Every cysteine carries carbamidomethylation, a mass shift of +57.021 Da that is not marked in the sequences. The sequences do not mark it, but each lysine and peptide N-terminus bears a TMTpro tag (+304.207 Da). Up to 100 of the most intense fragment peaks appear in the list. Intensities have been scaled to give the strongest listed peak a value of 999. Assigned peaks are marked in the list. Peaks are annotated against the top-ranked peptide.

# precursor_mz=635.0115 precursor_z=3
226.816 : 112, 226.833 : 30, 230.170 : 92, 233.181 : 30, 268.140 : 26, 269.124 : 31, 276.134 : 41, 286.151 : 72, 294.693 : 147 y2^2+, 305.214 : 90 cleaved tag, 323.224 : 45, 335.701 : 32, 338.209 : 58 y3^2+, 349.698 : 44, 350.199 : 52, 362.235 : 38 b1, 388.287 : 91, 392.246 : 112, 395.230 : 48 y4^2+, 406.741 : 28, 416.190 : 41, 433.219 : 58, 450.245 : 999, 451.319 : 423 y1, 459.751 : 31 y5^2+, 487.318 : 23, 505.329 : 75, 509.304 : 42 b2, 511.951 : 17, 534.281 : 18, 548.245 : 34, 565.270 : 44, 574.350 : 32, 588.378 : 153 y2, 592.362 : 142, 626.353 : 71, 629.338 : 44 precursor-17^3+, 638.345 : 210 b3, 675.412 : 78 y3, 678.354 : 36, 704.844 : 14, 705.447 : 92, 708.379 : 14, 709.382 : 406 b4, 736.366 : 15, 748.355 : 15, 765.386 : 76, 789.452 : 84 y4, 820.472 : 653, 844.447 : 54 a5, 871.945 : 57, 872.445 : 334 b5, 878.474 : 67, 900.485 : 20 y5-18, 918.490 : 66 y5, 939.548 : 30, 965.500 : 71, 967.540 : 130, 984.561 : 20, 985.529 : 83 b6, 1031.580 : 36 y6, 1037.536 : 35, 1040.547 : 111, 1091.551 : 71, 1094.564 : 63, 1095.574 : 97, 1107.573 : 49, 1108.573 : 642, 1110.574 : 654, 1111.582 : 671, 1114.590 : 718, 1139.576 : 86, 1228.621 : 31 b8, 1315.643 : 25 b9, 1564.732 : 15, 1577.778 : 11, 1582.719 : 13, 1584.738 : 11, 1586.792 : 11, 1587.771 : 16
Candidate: GFEAYLENSHK
Probability correct: 99%
Modifications: only the fixed ones
Elemental formula: C74[13C]14H133N17[15N]4O25
Monoisotopic mass: 1902.0133 Da
Precursor mass error: -0.3 ppm
Bonds covered: 10 of 10
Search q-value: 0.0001
Species: Bdellovibrio bacteriovorus
Neutral mass: 1902.013 Da
Order not fixed by the main ion series: none
Likely co-fragmented peptide: SISLDFQR, charge 2, m/z 635.36; its peaks: 450.245 y3; 505.329 b2; 565.270 y4; 592.362 b3; 678.354 y5; 705.447 b4; 765.386 y6; 820.472 b5; 878.474 y7; 967.540 b6

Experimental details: The sample was prepared from Bdellovibrio bacteriovorus HD100. The sample: strain: HD100 and K-12 MG1655; material: cell pellet; genotype: wild type; medium: Ca/HEPES buffer. Protein digestion was performed with trypsin. MS used: Orbitrap Fusion Lumos.